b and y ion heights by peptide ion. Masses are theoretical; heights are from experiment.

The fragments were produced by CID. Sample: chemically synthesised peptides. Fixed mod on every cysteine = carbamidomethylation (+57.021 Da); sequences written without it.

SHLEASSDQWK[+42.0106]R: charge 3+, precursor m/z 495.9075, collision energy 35
175.119 <20> (y1) / 225.098 <2> (b2) / 266.156 <12> (y3++) / 313.151 <3> (b6++) / 330.185 <17> (y4++) /
338.182 <1> (b3) / 345.224 <36> (y2) / 356.667 <4> (b7++) / 387.698 <18> (y5++) / 414.180 <31> (b8++) /
431.214 <14> (y6++) / 467.225 <5> (b4) / 474.730 <7> (y7++) / 478.209 <100> (b9++) / 510.249 <2> (y8++) /
531.304 <76> (y3) / 538.262 <11> (b5) / 571.249 <25> (b10++) / 625.294 <20> (b6) / 631.312 <1> (y10++) /
656.302 <60> (b11++) / 659.362 <19> (y4) / 712.326 <8> (b7) / 774.389 <4> (y5) / 827.353 <13> (b8) /
861.421 <1> (y6) / 955.412 <9> (b9)

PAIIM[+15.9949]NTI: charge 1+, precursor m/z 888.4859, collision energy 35
282.181 <13> (b3) / 347.193 <3> (y3) / 395.265 <27> (b4) / 494.228 <31> (y4) / 542.301 <62> (b5) /
607.312 <33> (y5) / 656.344 <58> (b6) / 720.396 <11> (y6) / 757.391 <100> (b7) / 791.433 <2> (y7)

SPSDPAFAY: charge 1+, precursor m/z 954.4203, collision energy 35
387.151 <10> (b4) / 400.187 <1> (y3) / 555.241 <8> (b6) / 568.277 <31> (y5) / 683.304 <5> (y6) /
702.309 <61> (b7) / 770.336 <3> (y7) / 773.346 <100> (b8) / 867.388 <2> (y8)

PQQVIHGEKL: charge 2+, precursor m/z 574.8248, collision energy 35
226.119 <26> (b2) / 260.197 <14> (y2) / 354.177 <19> (b3) / 380.709 <2> (b7++) / 389.239 <3> (y3) /
445.230 <16> (b8++) / 446.261 <29> (y4) / 453.246 <22> (b4) / 462.269 <12> (y8++) / 509.277 <97> (b9++) /
526.298 <9> (y9++) / 566.330 <100> (b5) / 583.320 <22> (y5) / 696.404 <17> (y6) / 703.389 <20> (b6) /
760.410 <4> (b7) / 795.472 <16> (y7) / 889.453 <29> (b8) / 923.531 <35> (y8) / 1017.548 <3> (b9) /
1051.589 <1> (y9)

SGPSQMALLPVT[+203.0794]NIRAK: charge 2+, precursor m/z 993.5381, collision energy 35
374.251 <4> (y3) / 457.204 <3> (b5) / 487.335 <8> (y4) / 588.245 <5> (b6) / 601.378 <24> (y5) /
659.282 <6> (b7) / 699.919 <2> (y11++) / 772.366 <15> (b8) / 829.469 <2> (y13++) / 885.450 <42> (b9) /
905.505 <4> (y6) / 920.485 <3> (b16++) / 921.511 <6> (y15++) / 950.022 <2> (y16++) / 982.503 <7> (b10) /
1004.573 <1> (y7) / 1081.571 <4> (b11) / 1101.626 <100> (y8) / 1214.710 <31> (y9) / 1327.794 <16> (y10) /
1385.698 <2> (b12) / 1398.832 <10> (y11) / 1529.872 <4> (y12)

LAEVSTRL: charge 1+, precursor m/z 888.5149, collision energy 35
314.171 <3> (b3) / 389.251 <2> (y3) / 413.239 <3> (b4) / 476.283 <2> (y4) / 500.271 <1> (b5) /
575.351 <37> (y5) / 704.394 <2> (y6) / 757.420 <19> (b7) / 775.431 <100> (y7)

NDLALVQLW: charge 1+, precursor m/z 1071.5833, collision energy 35
414.198 <3> (b4) / 446.240 <3> (y3) / 527.282 <8> (b5) / 545.308 <4> (y4) / 626.351 <21> (b6) /
658.392 <1> (y5) / 729.429 <1> (y6) / 754.409 <17> (b7) / 842.513 <1> (y7) / 867.493 <100> (b8)

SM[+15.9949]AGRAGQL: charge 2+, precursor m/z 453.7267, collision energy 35
235.075 <33> (b2) / 260.160 <3> (y2) / 306.112 <15> (b3) / 317.182 <3> (y3) / 324.150 <2> (b7++) /
363.133 <1> (b4) / 388.219 <59> (y4) / 410.211 <9> (y8++) / 519.234 <15> (b5) / 544.320 <2> (y5) /
590.271 <7> (b6) / 601.342 <30> (y6) / 647.293 <7> (b7) / 672.379 <100> (y7) / 775.352 <6> (b8)

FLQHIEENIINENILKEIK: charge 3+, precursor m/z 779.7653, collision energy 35
260.197 <7> (y2) / 261.160 <4> (b2) / 372.255 <1> (y6++) / 389.218 <7> (b3) / 429.276 <3> (y7++) /
493.798 <3> (y8++) / 506.248 <10> (b8++) / 517.334 <10> (y4) / 526.277 <9> (b4) / 550.819 <11> (y9++) /
562.790 <6> (b9++) / 607.361 <13> (y10++) / 619.332 <3> (b10++) / 630.419 <14> (y5) / 639.361 <15> (b5) /
663.903 <8> (y11++) / 676.354 <9> (b11++) / 720.925 <10> (y12++) / 740.875 <7> (b12++) / 743.503 <25> (y6) /
768.404 <33> (b6) / 785.446 <3> (y13++) / 797.897 <6> (b13++) / 849.967 <43> (y14++) / 854.439 <9> (b14++) /
857.545 <16> (y7) / 897.446 <10> (b7) / 906.509 <52> (y15++) / 910.981 <4> (b15++) / 975.028 <100> (b16++) /
986.588 <12> (y8) / 1011.489 <27> (b8) / 1039.068 <72> (y17++) / 1095.610 <16> (y18++) / 1100.631 <37> (y9) /
1124.573 <30> (b9) / 1213.715 <15> (y10) / 1237.658 <9> (b10) / 1326.799 <1> (y11) / 1351.700 <3> (b11) /
1440.842 <1> (y12) / 1480.743 <2> (b12) / 1698.927 <1> (y14) / 1707.870 <2> (b14)

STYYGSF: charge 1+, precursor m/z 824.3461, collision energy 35
253.118 <4> (y2) / 310.140 <3> (y3) / 352.150 <21> (b3) / 473.203 <87> (y4) / 515.214 <57> (b4) /
572.235 <45> (b5) / 636.266 <83> (y5) / 659.267 <100> (b6)

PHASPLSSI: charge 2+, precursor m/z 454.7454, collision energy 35
132.102 <8> (y1) / 219.134 <62> (y2) / 235.119 <11> (b2) / 302.166 <11> (b6++) / 306.156 <43> (b3) /
345.682 <7> (b7++) / 389.198 <39> (b8++) / 393.188 <47> (b4) / 419.250 <3> (y4) / 490.241 <3> (b5) /
516.303 <53> (y5) / 603.335 <100> (y6) / 674.372 <2> (y7) / 690.357 <92> (b7) / 777.389 <69> (b8)

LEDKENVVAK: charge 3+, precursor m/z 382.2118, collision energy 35
147.113 <2> (y1) / 218.150 <2> (y2) / 243.134 <13> (b2) / 243.632 <2> (b4++) / 317.218 <9> (y3) /
358.161 <1> (b3) / 365.174 <1> (b6++) / 394.237 <4> (y7++) / 414.709 <3> (b7++) / 416.287 <2> (y4) /
451.751 <100> (y8++) / 464.243 <1> (b8++) / 499.761 <1> (b9++) / 516.272 <26> (y9++) / 530.330 <1> (y5) /
659.372 <2> (y6)

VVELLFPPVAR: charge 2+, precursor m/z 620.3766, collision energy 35
199.144 <2> (b2) / 246.156 <3> (y2) / 328.187 <6> (b3) / 345.224 <1> (y3) / 441.271 <18> (b4) /
442.277 <6> (y4) / 456.787 <2> (y8++) / 521.308 <11> (y9++) / 539.330 <98> (y5) / 554.355 <70> (b5) /
570.842 <4> (y10++) / 686.398 <100> (y6) / 701.423 <62> (b6) / 798.476 <1> (b7) / 799.482 <19> (y7) /
912.567 <5> (y8) / 994.597 <4> (b9) / 1041.609 <3> (y9) / 1065.634 <3> (b10)